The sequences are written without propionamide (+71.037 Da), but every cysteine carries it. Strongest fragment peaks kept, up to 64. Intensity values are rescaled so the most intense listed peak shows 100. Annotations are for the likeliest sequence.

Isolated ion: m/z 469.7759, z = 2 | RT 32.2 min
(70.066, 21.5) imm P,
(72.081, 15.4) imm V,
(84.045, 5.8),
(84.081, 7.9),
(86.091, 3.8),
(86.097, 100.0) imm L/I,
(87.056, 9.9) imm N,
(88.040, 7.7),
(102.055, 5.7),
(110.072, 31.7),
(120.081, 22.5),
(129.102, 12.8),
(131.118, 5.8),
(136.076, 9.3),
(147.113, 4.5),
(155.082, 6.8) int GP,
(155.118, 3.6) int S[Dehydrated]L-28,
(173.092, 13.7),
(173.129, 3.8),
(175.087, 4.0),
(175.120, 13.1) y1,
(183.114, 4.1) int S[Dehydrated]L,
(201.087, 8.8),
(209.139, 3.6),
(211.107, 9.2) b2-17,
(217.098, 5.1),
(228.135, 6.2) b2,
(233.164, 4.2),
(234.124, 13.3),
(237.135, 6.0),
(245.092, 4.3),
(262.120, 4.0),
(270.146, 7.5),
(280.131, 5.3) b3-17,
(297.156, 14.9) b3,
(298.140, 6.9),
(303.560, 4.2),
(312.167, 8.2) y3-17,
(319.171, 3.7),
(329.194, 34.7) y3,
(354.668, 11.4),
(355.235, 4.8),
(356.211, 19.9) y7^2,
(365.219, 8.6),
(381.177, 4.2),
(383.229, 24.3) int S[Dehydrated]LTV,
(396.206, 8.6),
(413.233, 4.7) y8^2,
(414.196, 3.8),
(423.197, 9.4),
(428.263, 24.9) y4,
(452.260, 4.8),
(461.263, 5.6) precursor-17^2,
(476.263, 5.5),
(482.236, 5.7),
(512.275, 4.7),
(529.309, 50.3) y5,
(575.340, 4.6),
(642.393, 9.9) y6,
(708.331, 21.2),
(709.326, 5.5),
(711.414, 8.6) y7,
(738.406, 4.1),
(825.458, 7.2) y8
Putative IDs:
1. LNS[Dehydrated]LTVGPR	90%
Modified residues: dehydration on S3
Elemental formula: C41H71N13O12
Calculated mass: 937.5345 Da
Mass error: +2.9 ppm
Share of listed intensity explained: 56%
Backbone bonds with an ion: 7 of 8
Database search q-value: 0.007
Source protein: Catalase (CAT, P00432)
Protein's organism: Bos taurus
Observed mass: 937.537 Da
Order not fixed by the main ion series: G7-P8

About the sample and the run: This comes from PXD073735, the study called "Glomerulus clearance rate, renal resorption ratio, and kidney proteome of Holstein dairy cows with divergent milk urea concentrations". Sample origin: Bos taurus. Recorded for this sample: strain: German Holstein; material: kidney cortex and medulla; medium: total mixed ration, 15% crude protein. Digest: trypsin. Measured on Q Exactive HF.